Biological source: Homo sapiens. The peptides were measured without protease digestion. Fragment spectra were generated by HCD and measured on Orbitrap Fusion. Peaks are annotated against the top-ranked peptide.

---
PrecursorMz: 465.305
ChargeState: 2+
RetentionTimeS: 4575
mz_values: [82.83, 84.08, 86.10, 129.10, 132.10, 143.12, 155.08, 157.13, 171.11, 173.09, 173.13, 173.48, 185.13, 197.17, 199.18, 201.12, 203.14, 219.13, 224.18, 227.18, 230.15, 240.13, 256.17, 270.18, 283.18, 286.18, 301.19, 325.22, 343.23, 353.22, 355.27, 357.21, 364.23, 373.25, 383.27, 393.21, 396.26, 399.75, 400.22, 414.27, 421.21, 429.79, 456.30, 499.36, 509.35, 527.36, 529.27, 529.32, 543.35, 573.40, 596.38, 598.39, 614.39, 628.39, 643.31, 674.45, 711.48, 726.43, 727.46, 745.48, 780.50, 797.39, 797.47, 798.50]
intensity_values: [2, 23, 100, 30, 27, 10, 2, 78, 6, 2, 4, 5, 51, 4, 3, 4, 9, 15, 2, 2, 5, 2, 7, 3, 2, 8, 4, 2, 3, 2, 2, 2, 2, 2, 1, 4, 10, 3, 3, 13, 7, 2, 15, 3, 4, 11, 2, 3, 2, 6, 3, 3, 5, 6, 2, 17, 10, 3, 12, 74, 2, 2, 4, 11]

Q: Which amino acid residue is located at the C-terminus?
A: L/I (leucine or isoleucine).

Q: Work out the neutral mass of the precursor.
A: Mass (neutral) 928.595 Da, computed as (m/z − 1.00728) × 2.

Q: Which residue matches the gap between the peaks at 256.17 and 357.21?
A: That is a gap of 101.04, so it matches threonine (T) (residue mass 101.05).

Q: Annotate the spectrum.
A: 132.10 is y1, 219.13 is y2, 573.40 is y5, 674.45 is y6, 745.48 is y7, 373.25 is y7^2, 429.79 is y8^2, 185.13 is b2, 256.17 is b3, 357.21 is b4, 598.39 is b6, 711.48 is b7, 201.12 is y2-18, 780.50 is b8-18, 157.13 is a2, 456.30 is parent-18^2, 155.08 is int(AT-18), 173.09 is int(AT), 199.18 is int(LL-28), 227.18 is int(LL), 230.15 is int(TK), 283.18 is int(ATK-18), 286.18 is int(LAT), 301.19 is int(ATK), 325.22 is int(TKL-18), 343.23 is int(TKL), 355.27 is int(KLL), 414.27 is int(LATK), 84.08 is K-17 immonium, 86.10 is L/I immonium

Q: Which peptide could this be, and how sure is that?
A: ALATKLLSL (very strong)

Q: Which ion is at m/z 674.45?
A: For m/z 674.45, the assignment is y6: the last 6 residues (TKLLSL), charge 1+.

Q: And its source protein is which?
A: Pseudouridylate synthase TRUB1 (TRUB1, Q8WWH5), residues 60 to 68.

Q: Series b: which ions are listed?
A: b2, b3, b4, b6 and b7.